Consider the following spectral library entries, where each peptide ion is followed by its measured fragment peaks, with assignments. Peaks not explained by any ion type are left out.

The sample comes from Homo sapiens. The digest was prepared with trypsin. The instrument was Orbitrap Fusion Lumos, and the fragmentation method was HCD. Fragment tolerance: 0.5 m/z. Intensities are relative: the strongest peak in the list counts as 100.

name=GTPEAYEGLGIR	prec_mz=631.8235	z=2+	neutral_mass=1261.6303
m/e|intensity [%]|label
131.13|9|a2
136.13|7|Y immonium
159.03|8|b2
175.12|10|y1
288.12|4|y2
345.25|12|y3
438.19|7|b5-H2O
456.19|4|b5
458.26|5|y4
515.31|28|y5
516.25|8|y5 M+1
543.71|9|y10-H2O^2
552.75|100|y10^2
622.77|10|p-H2O^2
644.31|32|y6
645.40|10|y6 M+1
807.43|49|y7
808.33|20|y7 M+1
861.36|5|y8-NH3
878.42|91|y8
879.36|44|y8 M+1
989.53|4|y9-H2O
1007.48|40|y9
1008.46|24|y9 M+1
1104.53|30|y10
1105.54|19|y10 M+1
Match probability: 0.99

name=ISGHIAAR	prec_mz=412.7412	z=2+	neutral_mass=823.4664
m/e|intensity [%]|label
110.05|49|H immonium
173.10|19|a2
175.10|36|y1
201.16|11|b2
240.10|14|b3-H2O
258.21|23|b3
284.14|73|y5^2
312.76|36|y6^2
317.19|54|y3
356.18|88|y7^2
395.12|45|b4
403.73|13|p-H2O^2
430.26|85|y4
431.25|18|y4 M+1
567.29|12|y5
624.35|54|y6
625.33|19|y6 M+1
711.33|100|y7
712.30|30|y7 M+1
Match probability: 0.99

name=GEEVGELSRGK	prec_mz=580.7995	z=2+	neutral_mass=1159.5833
m/e|intensity [%]|label
129.08|18|y1-H2O
159.01|19|a2
187.13|47|b2
204.10|19|y2
316.13|47|b3
397.31|7|b4-H2O
423.19|18|y8^2
447.26|15|y4
487.76|15|y9^2
543.25|11|y5-NH3 or y10-H2O^2
560.23|23|y5
571.71|12|p-H2O^2
689.28|12|y6
728.27|7|y7-H2O
746.33|100|y7
747.33|37|y7 M+1
845.43|32|y8
846.57|14|y8 M+1
957.39|11|b9
974.51|11|y9
Match probability: 0.99